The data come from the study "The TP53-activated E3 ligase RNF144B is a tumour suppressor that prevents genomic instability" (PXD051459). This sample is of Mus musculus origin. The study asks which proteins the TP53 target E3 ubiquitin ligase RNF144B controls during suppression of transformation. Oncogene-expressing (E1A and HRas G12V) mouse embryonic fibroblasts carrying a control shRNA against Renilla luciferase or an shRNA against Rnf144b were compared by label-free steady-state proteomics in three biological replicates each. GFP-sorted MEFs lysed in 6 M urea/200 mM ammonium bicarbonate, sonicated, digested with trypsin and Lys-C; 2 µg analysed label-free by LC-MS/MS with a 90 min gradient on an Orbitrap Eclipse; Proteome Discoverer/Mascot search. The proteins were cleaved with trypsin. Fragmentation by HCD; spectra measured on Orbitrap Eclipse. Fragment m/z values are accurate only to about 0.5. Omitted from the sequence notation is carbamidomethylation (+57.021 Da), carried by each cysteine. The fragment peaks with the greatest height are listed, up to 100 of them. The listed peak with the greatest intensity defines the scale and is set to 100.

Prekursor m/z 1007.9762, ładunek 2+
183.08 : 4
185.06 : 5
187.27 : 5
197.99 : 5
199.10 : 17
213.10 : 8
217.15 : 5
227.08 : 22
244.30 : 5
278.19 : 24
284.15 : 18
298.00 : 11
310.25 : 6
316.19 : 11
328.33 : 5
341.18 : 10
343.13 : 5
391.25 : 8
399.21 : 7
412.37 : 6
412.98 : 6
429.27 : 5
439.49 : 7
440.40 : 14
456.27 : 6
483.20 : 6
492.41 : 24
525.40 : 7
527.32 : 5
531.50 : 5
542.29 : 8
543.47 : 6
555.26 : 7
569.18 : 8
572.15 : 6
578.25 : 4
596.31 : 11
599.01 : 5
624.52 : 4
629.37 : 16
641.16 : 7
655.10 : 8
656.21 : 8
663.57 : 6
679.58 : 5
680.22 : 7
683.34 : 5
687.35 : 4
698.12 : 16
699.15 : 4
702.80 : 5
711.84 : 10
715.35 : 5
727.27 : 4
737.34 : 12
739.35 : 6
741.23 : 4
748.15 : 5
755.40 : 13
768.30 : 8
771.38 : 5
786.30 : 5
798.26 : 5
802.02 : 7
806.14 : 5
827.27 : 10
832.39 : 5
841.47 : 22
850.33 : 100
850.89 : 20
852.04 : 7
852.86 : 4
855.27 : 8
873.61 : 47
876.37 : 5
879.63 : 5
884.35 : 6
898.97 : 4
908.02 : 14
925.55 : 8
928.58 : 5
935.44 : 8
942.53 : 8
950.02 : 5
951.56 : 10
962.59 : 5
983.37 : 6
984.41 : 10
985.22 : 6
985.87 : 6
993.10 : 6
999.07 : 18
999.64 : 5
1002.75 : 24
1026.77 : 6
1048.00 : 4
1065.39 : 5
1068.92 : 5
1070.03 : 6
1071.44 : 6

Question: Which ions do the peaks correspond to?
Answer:
- y15 2+, 850.33
- y7, 873.61
- y2, 278.19
- y4, 492.41
- y15-H2O 2+, 841.47
- precursor-H2O 2+, 999.07
- y5, 629.37
- y16 2+, 908.02
- b8, 755.40
- b8-H2O, 737.34
- b3, 316.19
- y17 2+, 951.56
- y3, 391.25
- b5, 542.29
- b9, 884.35
- b2-H2O, 183.08

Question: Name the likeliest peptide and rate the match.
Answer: LSDPEGGVEEEPFHTIMK [very high, 99%]

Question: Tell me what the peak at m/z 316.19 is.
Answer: It is b3 at m/z 316.19: the first 3 residues (LSD), charge 1+.

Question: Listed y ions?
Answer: y2, y3, y4, y5, y7, y15, y16 and y17.

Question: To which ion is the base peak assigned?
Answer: The peak at m/z 850.33 belongs to y15 2+, i.e. the last 15 residues (PEGGVEEEPFHTIMK), charge 2+.

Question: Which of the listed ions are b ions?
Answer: b3, b5, b8 and b9.